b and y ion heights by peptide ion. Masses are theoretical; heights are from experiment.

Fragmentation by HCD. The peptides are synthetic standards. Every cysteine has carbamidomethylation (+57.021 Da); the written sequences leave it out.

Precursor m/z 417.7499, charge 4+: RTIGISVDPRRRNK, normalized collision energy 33
147.113	96	y1
186.124	8	b3++
214.634	13	b4++
258.156	90	b2
261.156	33	y2
276.175	999	y6+++
287.183	7	y4++
314.692	10	b6++
371.240	70	b3
376.551	57	y9+++
413.760	584	y6++
428.262	758	b4
433.253	13	y11+++
469.948	31	b12+++
471.273	38	y7++
520.807	55	y8++
541.346	87	b5
548.317	14	b10++
564.323	380	y9++
573.358	8	y4
620.865	31	y10++
628.378	32	b6
649.376	69	y11++
727.446	6	b7
842.473	337	b8

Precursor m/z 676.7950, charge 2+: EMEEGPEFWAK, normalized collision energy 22
147.113	139	y1
218.150	239	y2
261.090	192	b2
389.200	29	y6++
390.133	109	b3
404.229	242	y3
417.711	36	y7++
482.232	56	y8++
519.176	95	b4
546.753	165	y9++
551.298	194	y4
576.197	51	b5
612.274	62	y10++
680.340	24	y5
777.393	470	y6
802.292	16	b7
834.414	999	y7
949.361	29	b8
963.457	428	y8
1092.500	372	y9
1135.440	32	b9
1206.477	25	b10
1223.540	5	y10

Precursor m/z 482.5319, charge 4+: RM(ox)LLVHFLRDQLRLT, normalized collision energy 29
120.066	29	y1
209.118	10	b3++
233.150	9	y2
265.660	35	b4++
304.144	44	b2
383.723	133	b6++
394.902	12	b9+++
417.228	222	b3
433.245	35	b10+++
433.582	696	y10+++
466.605	70	y11+++
507.806	242	y8++
530.312	259	b4
581.341	999	y9++
629.380	324	b5
630.393	135	y5
649.364	14	b10++
649.870	804	y10++
699.404	202	y11++
755.946	17	y12++
812.488	12	y13++

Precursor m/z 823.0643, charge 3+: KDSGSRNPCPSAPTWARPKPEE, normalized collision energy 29
148.060	46	y1
244.129	172	b2
277.103	29	y2
331.161	16	b3
373.183	41	b7++
374.156	518	y3
421.709	62	b8++
501.725	603	b9++
506.764	62	y8++
550.251	143	b10++
557.288	57	y9++
593.767	311	b11++
599.304	95	y5
605.814	999	y10++
629.286	821	b12++
631.316	37	b6
641.333	135	y11++
677.812	70	b13++
728.336	129	b14++
733.375	251	y13++
745.359	136	b7
755.405	65	y6
813.391	65	y14++
821.376	36	b15++
826.442	234	y7
842.411	23	b8
861.917	54	y15++
934.945	135	b17++
983.471	31	b18++
996.989	21	y17++
1002.442	82	b9
1012.521	195	y8
1047.519	341	b19++
1069.016	90	y19++
1112.532	393	y20++
1113.569	294	y9
1160.566	24	b21++
1170.045	377	y21++
1186.527	27	b11
1210.621	769	y10
1257.564	187	b12
1281.659	89	y11
1368.691	45	y12
1465.743	93	y13

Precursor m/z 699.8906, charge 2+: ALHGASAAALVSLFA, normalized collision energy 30
237.123	706	y2
322.187	44	b3
340.180	32	b8++
350.207	34	y3
375.698	330	b9++
432.240	615	b10++
450.246	65	b5
481.775	377	b11++
525.291	302	b12++
608.315	63	b7
679.352	254	b8
750.389	999	b9
863.473	817	b10
962.542	317	b11
1049.574	165	b12
1162.658	71	b13

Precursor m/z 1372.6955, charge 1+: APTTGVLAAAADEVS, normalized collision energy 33
169.097	104	b2
270.145	141	b3
371.193	86	b4
428.214	100	b5
527.282	992	b6
640.366	999	b7
711.404	822	b8
782.441	557	b9
853.478	256	b10
924.515	52	b11
1039.542	92	b12
1168.584	53	b13
1267.653	19	b14

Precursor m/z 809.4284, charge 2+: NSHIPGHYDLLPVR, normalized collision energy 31
175.119	55	y1
339.141	664	b3
371.240	95	y3
452.225	293	b4
583.819	32	y10++
597.408	115	y5
875.499	26	y7
1012.557	24	y8
1069.579	35	y9
1166.632	999	y10
1279.716	71	y11

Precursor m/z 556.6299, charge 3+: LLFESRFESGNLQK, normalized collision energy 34
147.113	313	y1
227.175	279	b2
275.171	97	y2
280.164	20	y5++
388.255	38	y3
461.735	31	y8++
502.298	22	y4
555.285	26	b9++
559.320	34	y5
583.302	257	y10++
583.796	134	b10++
646.352	86	y6
647.823	172	y11++
697.359	25	b12++
721.357	999	y12++
775.394	28	y7
777.899	243	y13++
1280.627	31	b11

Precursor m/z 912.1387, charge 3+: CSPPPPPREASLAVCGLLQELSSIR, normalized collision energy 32
175.119	410	y1
248.070	151	b2
345.123	172	b3
375.235	130	y3
462.267	180	y4
575.351	214	y5
704.394	218	y6
832.452	534	y7
923.491	171	y17++
945.536	536	y8
1050.068	184	y19++
1098.594	168	y20++
1115.642	390	y10
1147.120	999	y21++
1195.647	924	y22++
1244.173	750	y23++
1275.673	439	y11

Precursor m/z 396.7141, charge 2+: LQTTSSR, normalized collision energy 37
175.119	999	y1
242.150	70	b2
262.151	58	y2
349.183	135	y3
450.231	179	y4
531.277	81	b5
551.278	524	y5
679.337	96	y6